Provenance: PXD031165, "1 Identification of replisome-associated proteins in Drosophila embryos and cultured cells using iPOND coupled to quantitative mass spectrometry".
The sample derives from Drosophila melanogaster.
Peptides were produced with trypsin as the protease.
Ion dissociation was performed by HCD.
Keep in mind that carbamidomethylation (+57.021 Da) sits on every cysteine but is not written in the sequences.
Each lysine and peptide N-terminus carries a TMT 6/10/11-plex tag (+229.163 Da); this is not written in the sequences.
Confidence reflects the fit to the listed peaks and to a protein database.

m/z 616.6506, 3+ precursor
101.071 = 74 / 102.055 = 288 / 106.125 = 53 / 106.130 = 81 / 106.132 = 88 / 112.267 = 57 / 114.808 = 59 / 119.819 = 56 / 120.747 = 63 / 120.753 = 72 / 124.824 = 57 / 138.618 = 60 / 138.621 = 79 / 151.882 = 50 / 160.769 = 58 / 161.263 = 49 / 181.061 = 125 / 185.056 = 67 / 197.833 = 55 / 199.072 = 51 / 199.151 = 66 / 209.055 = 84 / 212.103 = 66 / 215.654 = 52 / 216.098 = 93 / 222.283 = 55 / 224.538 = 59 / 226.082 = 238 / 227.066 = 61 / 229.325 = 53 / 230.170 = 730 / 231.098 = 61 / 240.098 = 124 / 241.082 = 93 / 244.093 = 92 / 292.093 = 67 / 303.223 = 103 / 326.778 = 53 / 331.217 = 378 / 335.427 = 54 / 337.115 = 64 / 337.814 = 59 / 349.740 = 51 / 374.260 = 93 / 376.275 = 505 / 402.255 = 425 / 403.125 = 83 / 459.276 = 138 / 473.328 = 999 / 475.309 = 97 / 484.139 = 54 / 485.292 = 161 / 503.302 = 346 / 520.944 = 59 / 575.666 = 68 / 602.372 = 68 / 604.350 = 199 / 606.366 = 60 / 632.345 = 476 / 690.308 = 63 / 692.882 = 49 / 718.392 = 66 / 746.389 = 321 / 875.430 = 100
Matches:
1) TATENEQENEPK (very high, 99%)
Mods: only the fixed ones
Intensity explained: 68%
Backbone bonds with an ion: 9 of 11
Protein's organism: Drosophila melanogaster
Measured neutral mass: 1846.930 Da
Order taken from the database: Q7-N9
Matched peaks:
101.071 = 74 (Q immonium) / 102.055 = 288 (E immonium) / 106.125 = 53 (unknown) / 106.130 = 81 (unknown) / 106.132 = 88 (unknown) / 112.267 = 57 (unknown) / 114.808 = 59 (unknown) / 119.819 = 56 (unknown) / 120.747 = 63 (unknown) / 120.753 = 72 (unknown) / 124.824 = 57 (unknown) / 138.618 = 60 (unknown) / 138.621 = 79 (unknown) / 151.882 = 50 (unknown) / 160.769 = 58 (unknown) / 161.263 = 49 (unknown) / 181.061 = 125 (unknown) / 185.056 = 67 (unknown) / 197.833 = 55 (unknown) / 199.072 = 51 (unknown) / 199.151 = 66 (unknown) / 209.055 = 84 (unknown) / 212.103 = 66 (unknown) / 215.654 = 52 (unknown) / 216.098 = 93 (EN-28 internal) / 222.283 = 55 (unknown) / 224.538 = 59 (unknown) / 226.082 = 238 (EN-18 internal) / 227.066 = 61 (unknown) / 229.325 = 53 (unknown) / 230.170 = 730 (tag ion) / 231.098 = 61 (TE internal) / 240.098 = 124 (unknown) / 241.082 = 93 (unknown) / 244.093 = 92 (EN internal) / 292.093 = 67 (unknown) / 303.223 = 103 (a(1)) / 326.778 = 53 (unknown) / 331.217 = 378 (b(1)) / 335.427 = 54 (unknown) / 337.115 = 64 (unknown) / 337.814 = 59 (unknown) / 349.740 = 51 (unknown) / 374.260 = 93 (a(2)) / 376.275 = 505 (y(1)) / 402.255 = 425 (b(2)) / 403.125 = 83 (unknown) / 459.276 = 138 (unknown) / 473.328 = 999 (y(2)) / 475.309 = 97 (a(3)) / 484.139 = 54 (unknown) / 485.292 = 161 (b(3)-18) / 503.302 = 346 (b(3)) / 520.944 = 59 (unknown) / 575.666 = 68 (unknown) / 602.372 = 68 (y(3)) / 604.350 = 199 (a(4)) / 606.366 = 60 (unknown) / 632.345 = 476 (b(4)) / 690.308 = 63 (unknown) / 692.882 = 49 (unknown) / 718.392 = 66 (a(5)) / 746.389 = 321 (b(5)) / 875.430 = 100 (b(6))